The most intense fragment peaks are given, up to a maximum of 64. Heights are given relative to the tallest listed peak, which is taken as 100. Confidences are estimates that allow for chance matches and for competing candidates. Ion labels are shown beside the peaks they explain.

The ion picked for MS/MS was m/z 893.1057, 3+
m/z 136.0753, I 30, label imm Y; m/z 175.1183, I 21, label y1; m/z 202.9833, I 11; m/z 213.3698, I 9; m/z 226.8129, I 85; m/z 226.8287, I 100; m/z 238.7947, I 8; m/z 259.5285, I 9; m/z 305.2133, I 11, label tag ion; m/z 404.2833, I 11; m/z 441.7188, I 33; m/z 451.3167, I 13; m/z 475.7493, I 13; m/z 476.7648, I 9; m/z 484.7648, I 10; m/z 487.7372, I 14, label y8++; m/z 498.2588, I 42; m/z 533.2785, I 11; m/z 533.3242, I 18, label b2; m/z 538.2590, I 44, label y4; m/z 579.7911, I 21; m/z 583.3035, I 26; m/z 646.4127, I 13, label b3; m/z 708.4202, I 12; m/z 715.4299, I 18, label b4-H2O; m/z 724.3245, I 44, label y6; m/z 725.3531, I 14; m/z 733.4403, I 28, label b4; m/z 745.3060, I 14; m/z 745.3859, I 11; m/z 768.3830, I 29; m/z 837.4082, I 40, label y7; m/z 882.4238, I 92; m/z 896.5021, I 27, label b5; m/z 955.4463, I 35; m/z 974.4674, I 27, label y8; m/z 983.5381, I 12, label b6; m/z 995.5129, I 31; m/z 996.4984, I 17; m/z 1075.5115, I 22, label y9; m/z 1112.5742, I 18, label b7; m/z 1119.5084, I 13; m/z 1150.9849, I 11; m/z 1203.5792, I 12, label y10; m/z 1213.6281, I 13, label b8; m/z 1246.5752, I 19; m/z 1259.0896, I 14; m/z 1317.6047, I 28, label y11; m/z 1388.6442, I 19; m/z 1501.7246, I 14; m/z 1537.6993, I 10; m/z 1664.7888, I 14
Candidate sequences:
- [+304.2071]-LDLSYSETFNQTHLADAYER - 0.99
Molecular formula: C112[13C]7H178N28[15N]2O40
Monoisotopic mass: 2676.2992 Da
Precursor error: -1.5 ppm
Share of listed intensity explained: 36%
Backbone bonds with an ion: 15 of 19
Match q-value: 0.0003
Measured neutral mass: 2676.295 Da

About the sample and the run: Proteolytic enzyme: trypsin. The measurements were made on Orbitrap Fusion Lumos.